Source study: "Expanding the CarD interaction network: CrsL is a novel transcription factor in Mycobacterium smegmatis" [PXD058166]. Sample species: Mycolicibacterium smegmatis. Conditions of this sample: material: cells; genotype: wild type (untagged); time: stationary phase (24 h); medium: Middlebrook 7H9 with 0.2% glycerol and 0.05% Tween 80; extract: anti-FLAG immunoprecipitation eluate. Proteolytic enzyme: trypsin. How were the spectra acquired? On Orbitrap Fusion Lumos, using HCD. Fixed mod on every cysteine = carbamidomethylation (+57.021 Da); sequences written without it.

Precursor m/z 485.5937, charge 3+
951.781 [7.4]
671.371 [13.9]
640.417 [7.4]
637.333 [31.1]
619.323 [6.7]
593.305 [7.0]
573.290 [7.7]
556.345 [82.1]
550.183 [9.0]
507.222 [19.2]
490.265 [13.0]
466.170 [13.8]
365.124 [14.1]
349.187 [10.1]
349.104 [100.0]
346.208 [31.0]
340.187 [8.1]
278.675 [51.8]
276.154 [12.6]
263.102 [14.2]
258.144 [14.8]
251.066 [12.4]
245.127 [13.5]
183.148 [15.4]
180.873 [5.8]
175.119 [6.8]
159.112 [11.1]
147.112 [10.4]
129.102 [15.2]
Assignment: KTYPFFDPIAQK [near certain]
Mods: none
Calculated mass: 1453.7606 Da
Error: -0.9 ppm
Explained intensity: 56%
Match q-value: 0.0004
Protein: Conserved membrane protein (MSMEI_0310, I7G1K3)
Position in protein: 167-178
Organism: Mycolicibacterium smegmatis
Ion assignments: {"129.102": "y1-H2O+", "147.112": "y1+", "245.127": "internal PF", "258.144": "y2-NH3+", "263.102": "internal FD", "278.675": "y5++", "346.208": "y3+", "490.265": "b4+", "507.222": "internal PFFD", "556.345": "y5+", "619.323": "b5-H2O+", "637.333": "b5+", "671.371": "y6+"}